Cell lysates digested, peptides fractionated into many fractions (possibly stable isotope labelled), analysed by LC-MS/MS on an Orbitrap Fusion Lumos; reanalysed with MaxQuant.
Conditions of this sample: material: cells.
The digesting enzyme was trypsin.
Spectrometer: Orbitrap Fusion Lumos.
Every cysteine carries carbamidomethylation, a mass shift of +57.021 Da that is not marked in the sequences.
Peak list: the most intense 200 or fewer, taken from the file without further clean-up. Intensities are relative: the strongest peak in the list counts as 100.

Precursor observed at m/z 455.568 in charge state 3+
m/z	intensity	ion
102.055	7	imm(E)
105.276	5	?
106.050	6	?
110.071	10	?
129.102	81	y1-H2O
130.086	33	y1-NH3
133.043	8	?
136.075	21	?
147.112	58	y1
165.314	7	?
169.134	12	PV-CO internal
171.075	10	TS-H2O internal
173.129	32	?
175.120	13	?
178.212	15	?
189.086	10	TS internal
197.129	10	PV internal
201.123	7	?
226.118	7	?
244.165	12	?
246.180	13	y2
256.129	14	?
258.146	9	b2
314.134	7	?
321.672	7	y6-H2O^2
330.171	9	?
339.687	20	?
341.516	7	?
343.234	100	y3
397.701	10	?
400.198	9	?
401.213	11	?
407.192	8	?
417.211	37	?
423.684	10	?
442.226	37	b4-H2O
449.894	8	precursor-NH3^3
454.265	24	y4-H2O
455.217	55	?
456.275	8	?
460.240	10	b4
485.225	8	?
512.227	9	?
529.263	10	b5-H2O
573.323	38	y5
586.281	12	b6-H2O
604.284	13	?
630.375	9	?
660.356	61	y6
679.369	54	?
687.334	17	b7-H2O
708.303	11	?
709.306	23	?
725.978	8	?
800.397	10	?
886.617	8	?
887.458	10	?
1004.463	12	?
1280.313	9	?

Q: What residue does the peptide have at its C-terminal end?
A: K, lysine.

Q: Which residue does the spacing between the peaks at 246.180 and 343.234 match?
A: Delta = 97.054; match: proline (P) (residue mass 97.053).

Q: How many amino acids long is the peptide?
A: Peptide length = 13 residues.

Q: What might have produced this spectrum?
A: KETTSGTSTEPVK (prob. 0.99)

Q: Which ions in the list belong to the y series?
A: y1, y2, y3, y5 and y6.

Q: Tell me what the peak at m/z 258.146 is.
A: m/z 258.146 is identified as b2, representing the first 2 residues (KE), charge 1+.

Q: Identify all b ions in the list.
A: b2 and b4.